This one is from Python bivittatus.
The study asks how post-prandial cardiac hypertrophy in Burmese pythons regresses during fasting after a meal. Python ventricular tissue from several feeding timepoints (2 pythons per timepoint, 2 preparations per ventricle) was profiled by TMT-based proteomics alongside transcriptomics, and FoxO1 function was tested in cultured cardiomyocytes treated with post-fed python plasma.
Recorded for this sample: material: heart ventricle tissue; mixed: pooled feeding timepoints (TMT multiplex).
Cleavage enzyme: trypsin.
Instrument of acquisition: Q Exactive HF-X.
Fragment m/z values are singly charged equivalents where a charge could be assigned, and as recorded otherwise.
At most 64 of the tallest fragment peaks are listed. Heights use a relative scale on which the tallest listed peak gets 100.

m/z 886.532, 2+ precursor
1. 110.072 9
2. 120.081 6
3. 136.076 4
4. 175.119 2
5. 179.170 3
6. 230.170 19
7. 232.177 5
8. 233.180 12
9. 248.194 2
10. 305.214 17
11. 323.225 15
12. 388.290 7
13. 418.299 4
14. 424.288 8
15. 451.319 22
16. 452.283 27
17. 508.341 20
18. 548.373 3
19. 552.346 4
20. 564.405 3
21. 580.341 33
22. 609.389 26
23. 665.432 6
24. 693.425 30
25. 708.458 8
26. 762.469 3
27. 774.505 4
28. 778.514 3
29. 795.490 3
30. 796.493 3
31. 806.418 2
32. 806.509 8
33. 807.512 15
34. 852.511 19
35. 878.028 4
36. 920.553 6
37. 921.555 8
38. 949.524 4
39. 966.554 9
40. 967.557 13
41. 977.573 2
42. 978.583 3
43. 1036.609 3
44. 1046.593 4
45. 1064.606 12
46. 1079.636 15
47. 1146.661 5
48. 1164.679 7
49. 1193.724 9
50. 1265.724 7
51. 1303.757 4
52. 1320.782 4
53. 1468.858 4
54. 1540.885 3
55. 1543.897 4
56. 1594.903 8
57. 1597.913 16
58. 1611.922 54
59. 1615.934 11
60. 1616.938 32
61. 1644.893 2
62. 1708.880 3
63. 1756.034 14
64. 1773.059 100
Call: (+304.21)-FQLLNGSVTGK(+304.21) (confidence 99%)
Mods: a TMTpro tag on the N-terminus and a TMTpro tag on K11; Molecular formula: C68[13C]14H136N16[15N]4O22; Monoisotopic mass: 1771.0489 Da; Explained intensity: 42%; Backbone bonds with an ion: 10 of 10; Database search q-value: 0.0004; Source protein: Activator of 90 kDa heat shock protein ATPase homolog 1 (AHSA1, A0A9F2QZ96); Neutral mass: 1771.049 Da
Explained peaks: 451.319 is y1+, 508.341 is y2+, 609.389 is y3+, 708.458 is y4+, 795.490 is y5+, 852.511 is y6+, 966.554 is y7+, 1079.636 is y8+, 1320.782 is y10+, 452.283 is b1+, 580.341 is b2+, 693.425 is b3+, 806.509 is b4+, 920.553 is b5+, 977.573 is b6+, 1064.606 is b7+, 949.524 is y7-NH3+, 1046.593 is b7-H2O+, 424.288 is a1+, 552.346 is a2+, 665.432 is a3+, 778.514 is a4+, 1036.609 is a7+, 120.081 is imm F, 305.214 is whole tag, 796.493 is y5+ isotope